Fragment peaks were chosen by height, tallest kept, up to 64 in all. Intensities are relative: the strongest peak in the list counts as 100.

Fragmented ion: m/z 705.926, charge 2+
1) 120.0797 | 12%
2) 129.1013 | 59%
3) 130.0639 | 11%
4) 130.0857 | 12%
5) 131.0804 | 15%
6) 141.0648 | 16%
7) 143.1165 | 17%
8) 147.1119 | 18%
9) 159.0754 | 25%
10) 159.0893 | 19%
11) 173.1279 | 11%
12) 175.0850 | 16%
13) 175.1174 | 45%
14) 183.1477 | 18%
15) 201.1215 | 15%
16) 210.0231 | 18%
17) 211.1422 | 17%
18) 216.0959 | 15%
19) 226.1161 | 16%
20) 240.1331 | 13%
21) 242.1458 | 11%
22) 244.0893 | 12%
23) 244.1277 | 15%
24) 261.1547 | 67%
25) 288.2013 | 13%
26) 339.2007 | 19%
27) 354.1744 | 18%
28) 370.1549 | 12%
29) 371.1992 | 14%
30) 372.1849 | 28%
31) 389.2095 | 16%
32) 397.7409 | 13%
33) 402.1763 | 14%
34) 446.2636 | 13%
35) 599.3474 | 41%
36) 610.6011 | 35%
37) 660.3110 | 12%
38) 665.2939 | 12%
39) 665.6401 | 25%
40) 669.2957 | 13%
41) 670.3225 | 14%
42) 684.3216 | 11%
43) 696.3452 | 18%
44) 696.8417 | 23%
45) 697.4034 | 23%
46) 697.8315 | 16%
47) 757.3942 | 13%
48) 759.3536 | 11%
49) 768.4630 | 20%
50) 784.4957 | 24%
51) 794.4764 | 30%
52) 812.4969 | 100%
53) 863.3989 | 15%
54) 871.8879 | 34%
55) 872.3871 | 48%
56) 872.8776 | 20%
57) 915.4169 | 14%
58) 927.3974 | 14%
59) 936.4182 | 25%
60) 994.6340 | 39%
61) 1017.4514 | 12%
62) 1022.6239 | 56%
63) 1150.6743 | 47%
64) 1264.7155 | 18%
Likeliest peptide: [Carbamidomethyl]-RILLTGTPLQNK
P(correct): 15%
Close rivals: [Carbamidomethyl]-RLLLTGTPLQNK - 15%
Mass alone cannot separate the I and L versions.
Precursor neutral mass: 1409.837 Da
Peak annotations (first sequence):
1) 120.0797 | 12% "unassigned"
2) 129.1013 | 59% "y1-H2O"
3) 130.0639 | 11% "unassigned"
4) 130.0857 | 12% "y1-NH3"
5) 131.0804 | 15% "unassigned"
6) 141.0648 | 16% "unassigned"
7) 143.1165 | 17% "unassigned"
8) 147.1119 | 18% "y1"
9) 159.0754 | 25% "unassigned"
10) 159.0893 | 19% "unassigned"
11) 173.1279 | 11% "unassigned"
12) 175.0850 | 16% "unassigned"
13) 175.1174 | 45% "unassigned"
14) 183.1477 | 18% "unassigned"
15) 201.1215 | 15% "unassigned"
16) 210.0231 | 18% "unassigned"
17) 211.1422 | 17% "unassigned"
18) 216.0959 | 15% "unassigned"
19) 226.1161 | 16% "unassigned"
20) 240.1331 | 13% "unassigned"
21) 242.1458 | 11% "unassigned"
22) 244.0893 | 12% "unassigned"
23) 244.1277 | 15% "y2-NH3"
24) 261.1547 | 67% "y2"
25) 288.2013 | 13% "unassigned"
26) 339.2007 | 19% "internal PLQ"
27) 354.1744 | 18% "unassigned"
28) 370.1549 | 12% "unassigned"
29) 371.1992 | 14% "y3-H2O"
30) 372.1849 | 28% "y3-NH3"
31) 389.2095 | 16% "y3"
32) 397.7409 | 13% "b7-H2O^2"
33) 402.1763 | 14% "unassigned"
34) 446.2636 | 13% "b8-H2O^2"
35) 599.3474 | 41% "y5"
36) 610.6011 | 35% "unassigned"
37) 660.3110 | 12% "unassigned"
38) 665.2939 | 12% "unassigned"
39) 665.6401 | 25% "unassigned"
40) 669.2957 | 13% "unassigned"
41) 670.3225 | 14% "unassigned"
42) 684.3216 | 11% "unassigned"
43) 696.3452 | 18% "unassigned"
44) 696.8417 | 23% "unassigned"
45) 697.4034 | 23% "prec-NH3^2"
46) 697.8315 | 16% "unassigned"
47) 757.3942 | 13% "y7"
48) 759.3536 | 11% "unassigned"
49) 768.4630 | 20% "unassigned"
50) 784.4957 | 24% "a7"
51) 794.4764 | 30% "b7-H2O"
52) 812.4969 | 100% "b7"
53) 863.3989 | 15% "unassigned"
54) 871.8879 | 34% "unassigned"
55) 872.3871 | 48% "unassigned"
56) 872.8776 | 20% "unassigned"
57) 915.4169 | 14% "unassigned"
58) 927.3974 | 14% "unassigned"
59) 936.4182 | 25% "unassigned"
60) 994.6340 | 39% "a9"
61) 1017.4514 | 12% "unassigned"
62) 1022.6239 | 56% "b9"
63) 1150.6743 | 47% "b10"
64) 1264.7155 | 18% "b11"

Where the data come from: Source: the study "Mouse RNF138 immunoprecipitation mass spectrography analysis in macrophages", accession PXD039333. The study asks how the E3 ubiquitin ligase RNF138 negatively regulates the inflammatory innate response in macrophages, looking for its interaction partners such as SMARCC1. RNF138 co-immunoprecipitates from mouse RAW264.7 macrophage cells were analysed in three replicates by mass spectrometry. Conditions of this sample: organism: Mus musculus; strain: RAW264.7; material: macrophage cells; extract: co-immunoprecipitate, in-gel tryptic digest. For digestion, trypsin was used. MS2 spectra: HCD, acquired on Q Exactive HF.